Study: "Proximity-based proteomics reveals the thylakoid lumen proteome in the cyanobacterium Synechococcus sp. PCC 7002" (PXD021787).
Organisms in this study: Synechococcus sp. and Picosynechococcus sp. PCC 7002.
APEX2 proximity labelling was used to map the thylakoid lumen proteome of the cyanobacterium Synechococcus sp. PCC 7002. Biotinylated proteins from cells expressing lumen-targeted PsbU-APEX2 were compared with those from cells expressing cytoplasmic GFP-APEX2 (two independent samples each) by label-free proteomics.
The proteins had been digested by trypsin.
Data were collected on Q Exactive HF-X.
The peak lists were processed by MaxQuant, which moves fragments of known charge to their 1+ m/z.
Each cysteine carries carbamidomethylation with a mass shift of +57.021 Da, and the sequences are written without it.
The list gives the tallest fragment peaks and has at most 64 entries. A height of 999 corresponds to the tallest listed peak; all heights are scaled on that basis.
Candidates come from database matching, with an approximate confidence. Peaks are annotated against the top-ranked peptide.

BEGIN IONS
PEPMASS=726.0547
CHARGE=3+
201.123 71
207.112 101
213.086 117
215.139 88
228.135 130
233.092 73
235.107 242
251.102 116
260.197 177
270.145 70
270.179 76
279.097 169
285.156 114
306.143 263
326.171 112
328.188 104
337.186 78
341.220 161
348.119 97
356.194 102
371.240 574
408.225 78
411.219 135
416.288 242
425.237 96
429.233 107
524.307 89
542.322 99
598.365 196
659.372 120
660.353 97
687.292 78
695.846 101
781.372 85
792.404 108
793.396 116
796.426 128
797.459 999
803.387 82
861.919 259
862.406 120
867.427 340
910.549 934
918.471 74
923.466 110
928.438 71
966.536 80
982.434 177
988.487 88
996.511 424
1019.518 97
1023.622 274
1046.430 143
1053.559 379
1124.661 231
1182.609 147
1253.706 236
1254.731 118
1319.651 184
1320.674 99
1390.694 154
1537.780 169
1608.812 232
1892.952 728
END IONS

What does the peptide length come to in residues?
The peptide is 21 residues long.

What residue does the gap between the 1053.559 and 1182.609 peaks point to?
The two peaks differ by 129.050; this matches glutamate (E), residue mass 129.043.

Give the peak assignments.
260.197 y2; 416.288 y4; 659.372 y6; 796.426 y7; 966.536 y9; 1053.559 y10; 1182.609 y11; 1319.651 y12; 1390.694 y13; 695.846 y13++; 1537.780 y14; 1608.812 y15; 861.919 y16++; 918.471 y17++; 1892.952 y18; 996.511 y19++; 341.220 b4; 270.179 int IVG; 285.156 int GLN; 356.194 int GLNA

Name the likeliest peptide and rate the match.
{"AIVGLNAFAHESGIHQDGVLK": "very strong, 99%"}

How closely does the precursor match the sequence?
The calculated m/z comes out at 726.0552, for an error of -0.6 ppm.

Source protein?
2-isopropylmalate synthase (leuA, B1XLQ9, Picosynechococcus sp.), residues 303 to 323.

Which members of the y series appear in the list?
y2, y4, y6, y7, y9, y10, y11, y12, y13, y14, y15, y16, y17, y18 and y19.